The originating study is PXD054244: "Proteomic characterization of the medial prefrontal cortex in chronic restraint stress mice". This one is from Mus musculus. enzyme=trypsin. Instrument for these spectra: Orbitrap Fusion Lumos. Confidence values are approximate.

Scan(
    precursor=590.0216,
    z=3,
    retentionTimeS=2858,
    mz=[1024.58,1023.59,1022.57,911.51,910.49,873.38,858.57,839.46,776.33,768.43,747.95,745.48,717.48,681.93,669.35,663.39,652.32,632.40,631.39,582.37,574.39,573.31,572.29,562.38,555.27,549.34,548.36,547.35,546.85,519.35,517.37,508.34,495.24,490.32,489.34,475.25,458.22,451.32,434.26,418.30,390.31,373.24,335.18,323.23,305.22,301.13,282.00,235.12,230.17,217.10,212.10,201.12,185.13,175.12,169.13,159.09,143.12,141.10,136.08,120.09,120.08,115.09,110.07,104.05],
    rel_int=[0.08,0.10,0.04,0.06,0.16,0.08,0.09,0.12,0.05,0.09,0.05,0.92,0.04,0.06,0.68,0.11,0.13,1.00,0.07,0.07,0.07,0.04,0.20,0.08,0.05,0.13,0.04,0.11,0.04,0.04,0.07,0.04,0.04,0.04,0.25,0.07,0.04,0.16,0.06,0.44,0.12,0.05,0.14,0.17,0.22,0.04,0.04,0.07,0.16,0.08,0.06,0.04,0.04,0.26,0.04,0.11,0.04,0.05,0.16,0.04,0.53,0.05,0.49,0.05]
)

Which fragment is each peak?
175.12: y1
475.25: y3
572.29: y4
669.35: y5
335.18: y5(2+)
768.43: y6
839.46: y7
910.49: y8
1023.59: y9
418.30: b1
517.37: b2
632.40: b3
745.48: b4
858.57: b5
458.22: y3-NH3
555.27: y4-NH3
652.32: y5-NH3
390.31: a1
185.13: internal-IA
235.12: internal-PH
301.13: internal-HY
495.24: internal-PPHY
110.07: H immonium
136.08: Y immonium
305.22: intact tag

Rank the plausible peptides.
(+304.21)-LVDIIAAVPPHYR
Posterior probability: 0.99